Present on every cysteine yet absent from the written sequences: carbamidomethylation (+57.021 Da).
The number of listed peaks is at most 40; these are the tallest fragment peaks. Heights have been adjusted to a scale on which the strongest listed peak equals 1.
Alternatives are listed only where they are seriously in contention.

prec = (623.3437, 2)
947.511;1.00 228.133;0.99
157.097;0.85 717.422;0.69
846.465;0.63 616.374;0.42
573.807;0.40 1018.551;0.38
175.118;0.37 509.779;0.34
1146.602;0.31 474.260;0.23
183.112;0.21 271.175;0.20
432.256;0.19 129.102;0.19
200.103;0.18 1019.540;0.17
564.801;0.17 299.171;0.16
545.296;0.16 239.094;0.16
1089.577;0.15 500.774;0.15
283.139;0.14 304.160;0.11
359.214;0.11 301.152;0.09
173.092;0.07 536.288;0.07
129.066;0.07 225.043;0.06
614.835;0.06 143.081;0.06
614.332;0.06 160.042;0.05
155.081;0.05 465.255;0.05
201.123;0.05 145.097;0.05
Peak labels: 175.118 [y1] | 304.160 [y2] | 432.256 [y3] | 616.374 [y5] | 717.422 [y6] | 359.214 [y6²⁺] | 846.465 [y7] | 947.511 [y8] | 474.260 [y8²⁺] | 1018.551 [y9] | 509.779 [y9²⁺] | 1089.577 [y10] | 545.296 [y10²⁺] | 1146.602 [y11] | 573.807 [y11²⁺] | 157.097 [b2] | 228.133 [b3] | 299.171 [b4] | 536.288 [b11²⁺] | 465.255 [y8-H2O²⁺] | 500.774 [y9-H2O²⁺] | 564.801 [y11-H2O²⁺] | 129.102 [a2] | 271.175 [a4] | 614.332 [parent-H2O²⁺] | 614.835 [parent-NH3²⁺] | 129.066 [int. GA] | 143.081 [int. AA] | 145.097 [int. AT-CO] | 155.081 [int. AT-H2O] | 173.092 [int. AT] | 200.103 [int. GAA]
Sequence: VGAATETALKER
Conf.: 99%
Modifications: none; Calculated mass: 1244.6725 Da; Explained intensity: 90%; Bond coverage: 10 of 11; Neutral mass: 1244.673 Da; Stretches of unproven order: A8-L9

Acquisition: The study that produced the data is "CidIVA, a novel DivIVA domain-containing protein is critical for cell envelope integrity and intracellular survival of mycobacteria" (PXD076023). FLAG immunoprecipitation from cell lysates; reduction with TCEP, alkylation with iodoacetamide, trypsin digestion 16 h at 37 °C, C18 cleanup; LC-MS/MS on Orbitrap, Proteome Discoverer results. The sample: organism: Mycobacterium smegmatis; material: cell lysate immunoprecipitate; treatment: anti-FLAG pull-down; time: 12 h growth. Cleaved with trypsin. Fragmentation: HCD; instrument: orbitrap.